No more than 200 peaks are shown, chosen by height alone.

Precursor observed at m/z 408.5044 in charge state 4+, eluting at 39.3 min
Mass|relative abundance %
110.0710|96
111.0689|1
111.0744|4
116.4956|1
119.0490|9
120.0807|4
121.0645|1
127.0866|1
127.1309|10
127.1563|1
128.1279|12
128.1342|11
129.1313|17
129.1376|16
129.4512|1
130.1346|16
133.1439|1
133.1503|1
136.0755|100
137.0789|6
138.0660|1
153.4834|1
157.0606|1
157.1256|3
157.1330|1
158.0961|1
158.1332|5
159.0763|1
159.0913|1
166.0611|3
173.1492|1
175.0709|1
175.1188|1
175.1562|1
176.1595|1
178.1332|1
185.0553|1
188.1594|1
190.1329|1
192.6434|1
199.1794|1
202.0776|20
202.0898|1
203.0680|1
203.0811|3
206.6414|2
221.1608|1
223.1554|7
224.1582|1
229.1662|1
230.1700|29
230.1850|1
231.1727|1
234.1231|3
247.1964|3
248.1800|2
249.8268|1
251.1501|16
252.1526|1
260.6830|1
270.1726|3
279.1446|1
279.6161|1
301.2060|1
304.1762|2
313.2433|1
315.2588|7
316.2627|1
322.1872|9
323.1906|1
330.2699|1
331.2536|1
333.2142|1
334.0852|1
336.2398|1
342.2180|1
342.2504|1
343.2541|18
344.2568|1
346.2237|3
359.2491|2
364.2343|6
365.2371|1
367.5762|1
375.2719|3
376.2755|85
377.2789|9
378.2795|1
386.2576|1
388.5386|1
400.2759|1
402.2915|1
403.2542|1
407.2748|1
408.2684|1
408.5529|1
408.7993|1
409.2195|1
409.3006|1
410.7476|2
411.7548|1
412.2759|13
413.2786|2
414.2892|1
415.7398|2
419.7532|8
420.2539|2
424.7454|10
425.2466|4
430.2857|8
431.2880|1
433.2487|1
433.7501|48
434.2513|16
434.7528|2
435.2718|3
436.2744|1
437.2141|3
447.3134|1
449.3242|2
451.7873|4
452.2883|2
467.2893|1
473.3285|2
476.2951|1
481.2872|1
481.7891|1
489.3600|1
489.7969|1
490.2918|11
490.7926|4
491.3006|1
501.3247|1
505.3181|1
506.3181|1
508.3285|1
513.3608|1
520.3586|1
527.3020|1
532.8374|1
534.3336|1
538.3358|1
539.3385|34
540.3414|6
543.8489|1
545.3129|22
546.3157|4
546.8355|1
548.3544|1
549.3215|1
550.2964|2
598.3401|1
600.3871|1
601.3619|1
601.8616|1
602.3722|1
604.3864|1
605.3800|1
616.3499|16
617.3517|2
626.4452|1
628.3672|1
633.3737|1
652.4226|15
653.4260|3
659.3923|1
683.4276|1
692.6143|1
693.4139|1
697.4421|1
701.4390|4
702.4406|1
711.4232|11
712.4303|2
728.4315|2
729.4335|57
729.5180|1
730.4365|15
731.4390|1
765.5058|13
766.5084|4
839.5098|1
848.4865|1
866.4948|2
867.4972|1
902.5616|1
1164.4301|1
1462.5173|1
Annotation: 376.2755 (y1 +K[TMT6plex]) | 539.3385 (y2 +Y) | 270.1726 (y2++) | 652.4226 (y3 +I) | 765.5058 (y4 +L) | 902.5616 (y5 +H) | 451.7873 (y5++) | 508.3285 (y6++ +L) | 543.8489 (y7++ +A) | 601.3619 (y8++ +D) | 343.2541 (b1 +[TMT6plex]-I) | 430.2857 (b2 +S) | 545.3129 (b3 +D) | 616.3499 (b4 +A) | 729.4335 (b5 +L) | 866.4948 (b6 +H) | 433.7501 (b6++) | 490.2918 (b7++ +L) | 546.8355 (b8++ +I) | 628.3672 (b9++ +Y) | 359.2491 (y1-NH3) | 412.2759 (b2-H2O) | 527.3020 (b3-H2O) | 598.3401 (b4-H2O) | 711.4232 (b5-H2O) | 848.4865 (b6-H2O) | 424.7454 (b6-H2O++) | 481.2872 (b7-H2O++) | 315.2588 (a1) | 402.2915 (a2) | 701.4390 (a5) | 175.0709 (int. SD-CO) | 185.0553 (int. SD-H2O) | 203.0680 (int. SD) | 223.1554 (int. LH-CO) | 251.1501 (int. LH) | 322.1872 (int. ALH) | 364.2343 (int. LHL) | 435.2718 (int. ALHL) | 437.2141 (int. DALH) | 110.0710 (Imm-H) | 136.0755 (Imm-Y) | 230.1700 (cleaved tag) | 127.1309 (reporter) | 128.1279 (reporter) | 128.1342 (reporter) | 129.1313 (reporter) | 129.1376 (reporter) | 130.1346 (reporter) | 111.0744 (Imm-H M+1) | 137.0789 (Imm-Y M+1) | 224.1582 (int. LH-CO M+1) | 231.1727 (cleaved tag M+1) | 252.1526 (int. LH M+1) | 316.2627 (a1 M+1) | 323.1906 (int. ALH M+1) | 344.2568 (b1 M+1) | 365.2371 (int. LHL M+1) | 377.2789 (y1 M+1) | 378.2795 (y1 M+2) | 413.2786 (b2-H2O M+1) | 425.2466 (b6-H2O++ M+1) | 431.2880 (b2 M+1) | 434.2513 (b6++ M+1) | 434.7528 (b6++ M+2) | 436.2744 (int. ALHL M+1) | 452.2883 (y5++ M+1) | 481.7891 (b7-H2O++ M+1) | 490.7926 (b7++ M+1) | 540.3414 (y2 M+1) | 546.3157 (b3 M+1) | 601.8616 (y8++ M+1) | 617.3517 (b4 M+1) | 653.4260 (y3 M+1) | 702.4406 (a5 M+1) | 712.4303 (b5-H2O M+1) | 730.4365 (b5 M+1) | 731.4390 (b5 M+2) | 766.5084 (y4 M+1) | 867.4972 (b6 M+1)
Top hit: [TMT6plex]-ISDALHLIYK[TMT6plex]
Probability correct: 99%
Chemical formula: C71[13C]8H129N15[15N]2O19; Precursor error: +1.5 ppm; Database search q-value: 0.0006; Neutral mass: 1629.988 Da

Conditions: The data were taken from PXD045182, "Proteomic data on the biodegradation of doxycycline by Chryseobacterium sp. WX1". The sample originates from Chryseobacterium sp. P567. Recorded for this sample: strain: WX1; material: cells; time: 24 h; medium: doxycycline degradation medium. The proteins underwent trypsin digestion. Data were collected with HCD fragmentation on Orbitrap Exploris 480.